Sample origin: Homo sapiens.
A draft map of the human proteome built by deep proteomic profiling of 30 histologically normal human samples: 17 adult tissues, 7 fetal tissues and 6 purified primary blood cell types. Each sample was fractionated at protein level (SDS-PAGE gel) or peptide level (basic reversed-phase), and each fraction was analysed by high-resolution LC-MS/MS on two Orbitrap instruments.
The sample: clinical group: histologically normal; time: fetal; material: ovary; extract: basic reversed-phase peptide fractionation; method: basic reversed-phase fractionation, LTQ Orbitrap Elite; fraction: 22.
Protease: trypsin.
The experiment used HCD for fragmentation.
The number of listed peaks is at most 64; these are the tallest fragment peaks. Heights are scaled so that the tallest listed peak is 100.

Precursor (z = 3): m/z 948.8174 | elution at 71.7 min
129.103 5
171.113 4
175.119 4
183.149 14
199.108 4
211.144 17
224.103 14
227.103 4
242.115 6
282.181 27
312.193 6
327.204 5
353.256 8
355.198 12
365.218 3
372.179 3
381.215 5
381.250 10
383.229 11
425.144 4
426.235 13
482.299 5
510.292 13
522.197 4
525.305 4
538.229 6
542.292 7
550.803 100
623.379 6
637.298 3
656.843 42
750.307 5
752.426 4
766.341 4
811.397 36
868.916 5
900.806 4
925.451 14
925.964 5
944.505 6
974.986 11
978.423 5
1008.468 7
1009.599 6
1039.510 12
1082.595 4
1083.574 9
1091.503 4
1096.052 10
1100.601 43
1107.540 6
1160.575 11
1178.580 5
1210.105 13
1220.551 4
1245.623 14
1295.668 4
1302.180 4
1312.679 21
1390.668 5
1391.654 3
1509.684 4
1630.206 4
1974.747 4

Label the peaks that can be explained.
175.119 = y1 +R, 1100.601 = y9, 550.803 = y9^2+, 1312.679 = y11 +PD, 656.843 = y11^2+, 811.397 = y14^2+ +GHD, 868.916 = y15^2+ +D, 925.451 = y16^2+ +L, 974.986 = y17^2+ +V, 1039.510 = y18^2+ +E, 1096.052 = y19^2+ +L, 1160.575 = y20^2+ +E, 1210.105 = y21^2+ +V, 1245.623 = y22^2+ +A, 242.115 = b2 +[Carbamyl]-TP, 355.198 = b3 +L, 426.235 = b4 +A, 525.305 = b5 +V, 1082.595 = y9-H2O, 1083.574 = y9-NH3, 542.292 = y9-NH3^2+, 224.103 = b2-H2O, 327.204 = a3, 171.113 = internal AV, 183.149 = internal PL-CO, 211.144 = internal PL, 282.181 = internal PLA, 372.179 = internal ELE, 381.250 = internal PLAV, 425.144 = internal DGHD, 510.292 = internal PLAVE, 623.379 = internal PLAVEL

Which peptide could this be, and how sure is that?
* [Carbamyl]-TPLAVELEVLDGHDPDPGRLLC[Carbamidomethyl]QTR (confidence 99%)

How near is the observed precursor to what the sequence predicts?
Theoretical m/z = 948.8151, thus error = +2.4 ppm.

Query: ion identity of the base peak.
m/z 550.803 represents y9^2+, namely the last 9 residues (PGRLLCQTR), charge 2+.

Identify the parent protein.
Acyl-coenzyme A thioesterase 2, mitochondrial (ACOT2, P49753), residues 162 to 186.